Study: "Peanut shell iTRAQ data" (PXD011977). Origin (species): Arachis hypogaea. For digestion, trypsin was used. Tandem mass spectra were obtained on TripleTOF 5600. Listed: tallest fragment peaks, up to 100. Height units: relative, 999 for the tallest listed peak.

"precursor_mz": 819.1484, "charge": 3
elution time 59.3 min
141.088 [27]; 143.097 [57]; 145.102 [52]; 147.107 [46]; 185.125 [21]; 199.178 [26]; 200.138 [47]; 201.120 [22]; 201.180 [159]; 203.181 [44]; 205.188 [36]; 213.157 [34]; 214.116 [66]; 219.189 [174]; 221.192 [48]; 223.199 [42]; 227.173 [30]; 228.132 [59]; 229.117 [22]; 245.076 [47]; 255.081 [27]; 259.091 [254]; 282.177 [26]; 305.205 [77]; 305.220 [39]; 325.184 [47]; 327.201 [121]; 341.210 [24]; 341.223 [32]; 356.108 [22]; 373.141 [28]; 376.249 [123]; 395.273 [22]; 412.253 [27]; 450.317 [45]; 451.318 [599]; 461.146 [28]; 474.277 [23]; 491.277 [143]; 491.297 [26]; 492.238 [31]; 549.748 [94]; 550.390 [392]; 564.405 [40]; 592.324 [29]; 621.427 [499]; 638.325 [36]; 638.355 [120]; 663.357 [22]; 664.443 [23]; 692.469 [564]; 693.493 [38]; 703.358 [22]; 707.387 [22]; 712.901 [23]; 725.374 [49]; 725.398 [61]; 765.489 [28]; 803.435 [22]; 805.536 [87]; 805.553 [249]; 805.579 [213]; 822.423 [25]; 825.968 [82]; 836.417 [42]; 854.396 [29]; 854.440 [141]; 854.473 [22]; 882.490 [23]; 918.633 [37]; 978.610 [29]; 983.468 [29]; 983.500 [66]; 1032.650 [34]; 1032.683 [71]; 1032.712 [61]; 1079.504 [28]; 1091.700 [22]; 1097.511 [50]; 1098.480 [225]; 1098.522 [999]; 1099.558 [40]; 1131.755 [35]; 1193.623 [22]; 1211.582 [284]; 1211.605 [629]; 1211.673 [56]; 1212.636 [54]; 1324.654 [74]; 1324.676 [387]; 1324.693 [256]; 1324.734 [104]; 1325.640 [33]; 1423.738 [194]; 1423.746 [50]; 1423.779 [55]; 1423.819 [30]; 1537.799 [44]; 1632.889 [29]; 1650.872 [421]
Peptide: [+304.2054]-ADFSEEDLLVNLLAAVK[+304.2054] (prob. 99%)
Modifications: an iTRAQ 8-plex tag on the N-terminus and an iTRAQ 8-plex tag on K17 | Mass error: +16.4 ppm | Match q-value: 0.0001 | Taxon: Arachis hypogaea | Observed mass: 2454.423 Da
Peak annotations: y1 451.318, y2 550.390, y3 621.427, y4 692.469, y5 805.553, y6 918.633, y7 1032.683, y8 1131.755, b1 376.249, b2 491.277, b3 638.355, b4 725.374, b5 854.440, b6 983.468, b7 1098.480, b8 1211.582, b9 1324.654, b10 1423.738, b11 1537.799, b12 1650.872, b5-H2O 836.417, int(ED) 245.076, int(NLL) 341.223